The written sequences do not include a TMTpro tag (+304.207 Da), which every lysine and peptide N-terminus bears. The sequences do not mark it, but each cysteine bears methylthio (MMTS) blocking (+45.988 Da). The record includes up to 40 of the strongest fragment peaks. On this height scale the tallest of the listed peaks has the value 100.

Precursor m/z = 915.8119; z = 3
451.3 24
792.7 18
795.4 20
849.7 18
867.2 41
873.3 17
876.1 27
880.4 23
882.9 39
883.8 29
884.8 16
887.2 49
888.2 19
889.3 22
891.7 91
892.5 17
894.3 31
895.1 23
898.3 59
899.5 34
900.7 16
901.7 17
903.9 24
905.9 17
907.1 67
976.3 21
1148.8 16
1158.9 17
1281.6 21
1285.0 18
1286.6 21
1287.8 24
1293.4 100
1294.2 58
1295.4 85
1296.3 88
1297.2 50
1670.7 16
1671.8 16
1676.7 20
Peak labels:
y6	795.4
y11 2+	792.7
y12 2+ +N	849.7
b10 2+	882.9
b12 2+ +GE	976.3
b17 2+	1286.6
Peptide call: NLEEEENLGKGEYQESLR
Chance of being right: 0.90
Taxon: Homo sapiens
Residues whose order the peaks leave open: N1-E6, L8-K10, G11-E12, Y13-L17

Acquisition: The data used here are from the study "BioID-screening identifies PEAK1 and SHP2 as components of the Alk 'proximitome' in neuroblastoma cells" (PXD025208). Source organism: Homo sapiens. Sample conditions: strain: neuroblastoma cell line expressing inducible ALK-BirA*; material: cells; extract: streptavidin pull-down of biotinylated proteins. Digested with trypsin. How were the spectra acquired? On Orbitrap Fusion Lumos, using CID. MS2 resolution: low (0.5 m/z tolerance).